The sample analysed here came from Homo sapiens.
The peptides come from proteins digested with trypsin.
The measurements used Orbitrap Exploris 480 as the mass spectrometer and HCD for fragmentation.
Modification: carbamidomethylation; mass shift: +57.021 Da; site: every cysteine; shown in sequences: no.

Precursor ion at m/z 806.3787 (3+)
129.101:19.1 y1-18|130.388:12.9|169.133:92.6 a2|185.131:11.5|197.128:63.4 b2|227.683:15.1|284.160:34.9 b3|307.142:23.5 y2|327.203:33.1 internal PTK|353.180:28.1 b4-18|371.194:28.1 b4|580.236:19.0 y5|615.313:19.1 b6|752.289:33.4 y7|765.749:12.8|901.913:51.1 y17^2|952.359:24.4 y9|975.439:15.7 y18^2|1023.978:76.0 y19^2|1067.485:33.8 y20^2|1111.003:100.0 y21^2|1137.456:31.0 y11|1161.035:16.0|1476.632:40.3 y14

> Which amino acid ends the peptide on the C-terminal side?
Lysine (K)

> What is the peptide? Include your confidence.
1. PVSSPFPTKPLEGQAEGDSGECK 99%

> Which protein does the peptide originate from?
Nuclear pore complex protein Nup50 (NUP50, Q9UKX7), residues 312 to 334.

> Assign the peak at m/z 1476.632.
m/z 1476.632 is labelled y14, which refers to the last 14 residues (PLEGQAEGDSGECK), charge 1+.

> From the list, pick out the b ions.
b2, b3, b4 and b6.